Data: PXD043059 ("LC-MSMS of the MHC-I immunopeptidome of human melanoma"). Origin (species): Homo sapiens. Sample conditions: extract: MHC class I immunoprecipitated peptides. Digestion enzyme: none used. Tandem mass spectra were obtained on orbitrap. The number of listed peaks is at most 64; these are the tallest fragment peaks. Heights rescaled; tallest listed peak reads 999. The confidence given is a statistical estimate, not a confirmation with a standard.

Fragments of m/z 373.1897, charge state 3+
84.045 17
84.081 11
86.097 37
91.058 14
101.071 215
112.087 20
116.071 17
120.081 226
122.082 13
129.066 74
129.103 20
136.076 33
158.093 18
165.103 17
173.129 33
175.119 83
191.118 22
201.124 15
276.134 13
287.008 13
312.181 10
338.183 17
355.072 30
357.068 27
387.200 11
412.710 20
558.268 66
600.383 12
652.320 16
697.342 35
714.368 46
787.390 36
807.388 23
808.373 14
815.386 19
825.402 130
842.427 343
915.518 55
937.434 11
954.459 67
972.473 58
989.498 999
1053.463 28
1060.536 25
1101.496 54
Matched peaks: 84.05 = imm(Q-NH3); 101.07 = a2; 112.09 = imm(R-NH3); 120.08 = imm(F); 129.07 = b2; 136.08 = imm(Y); 158.09 = y1-NH3; 175.12 = y1; 276.13 = b3; 338.18 = y2; 558.27 = y4; 697.34 = y5-NH3; 714.37 = y5; 825.40 = y6-NH3; 842.43 = y6; 972.47 = y7-NH3; 989.50 = y7; 1060.54 = y8
Possible sequences:
1. GAFQRGYYR [almost certain, 99%]
Molecular formula: C51H72N16O13 | Cleavages seen: 7 of 8 | From protein: ATP synthase F(0) complex subunit f, mitochondrial (ATP5MF, P56134)